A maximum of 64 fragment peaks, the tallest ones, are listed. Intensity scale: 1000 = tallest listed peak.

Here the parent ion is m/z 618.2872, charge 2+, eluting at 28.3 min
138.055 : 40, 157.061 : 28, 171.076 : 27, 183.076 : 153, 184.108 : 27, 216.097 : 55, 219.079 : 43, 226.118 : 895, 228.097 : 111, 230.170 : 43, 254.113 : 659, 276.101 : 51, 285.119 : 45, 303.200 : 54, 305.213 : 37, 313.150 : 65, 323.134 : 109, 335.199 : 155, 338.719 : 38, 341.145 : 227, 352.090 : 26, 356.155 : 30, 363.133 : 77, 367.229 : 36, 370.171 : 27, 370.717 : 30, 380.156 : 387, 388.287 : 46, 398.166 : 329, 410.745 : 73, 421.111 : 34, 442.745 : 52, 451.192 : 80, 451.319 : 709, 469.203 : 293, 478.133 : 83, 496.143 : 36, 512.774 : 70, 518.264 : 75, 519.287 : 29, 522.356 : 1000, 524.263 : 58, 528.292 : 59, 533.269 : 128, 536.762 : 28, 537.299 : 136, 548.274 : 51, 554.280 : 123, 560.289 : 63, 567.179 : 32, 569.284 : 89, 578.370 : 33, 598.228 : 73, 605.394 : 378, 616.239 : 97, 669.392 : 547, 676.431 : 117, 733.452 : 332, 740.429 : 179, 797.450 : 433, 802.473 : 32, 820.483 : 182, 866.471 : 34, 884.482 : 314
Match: [Acetyl]-AS[Phospho]ASGAM[Oxidation]AK[TMTpro] (secure)
PTMs: acetylation on the N-terminus, phosphorylation on S2, oxidation on M7 and a TMTpro tag on K9
Precursor mass error: +0.7 ppm
Bond coverage: 6 of 8
Fragment assignments: y1+ +K[TMTpro] (451.319); y2+ +A (522.356); y3+ +M[Oxidation] (669.392); y4+ +A (740.429); y4++ (370.717); y5+ +G (797.450); y6+ +S (884.482); y6++ (442.745); b3+ +[Acetyl]-AS[Phospho]A (352.090); b5+ +SG (496.143); b6+ +A (567.179); y3-CH4SO+ (605.394); y4-CH4SO+ (676.431); y4-CH4SO++ (338.719); y5-CH4SO+ (733.452); y6-CH4SO+ (820.483); y6-H2O+ (866.471); y6-CH4SO++ (410.745); y8-H3PO4++ (512.774); b2-H3PO4+ (183.076); b3-H3PO4+ (254.113); b4-H3PO4+ (341.145); b4-H2O+ (421.111); b5-H3PO4+ (398.166); b5-H2O+ (478.133); b6-H3PO4+ (469.203); b7-H3PO4+ (616.239); internal ASG (216.097); internal AM[Oxidation] (219.079); internal GAM[Oxidation] (276.101); internal SGAM[Oxidation] (363.133); tag ion (305.213)

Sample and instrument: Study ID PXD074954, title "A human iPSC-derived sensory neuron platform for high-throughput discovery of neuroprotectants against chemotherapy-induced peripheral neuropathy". Material from Homo sapiens was analysed. Recorded for this sample: run type: fraction series; extract: Fe-NTA phosphopeptide enrichment; fraction: 8. Digested with trypsin. The peptide ions were fragmented by HCD; the mass spectrometer was Orbitrap Ascend.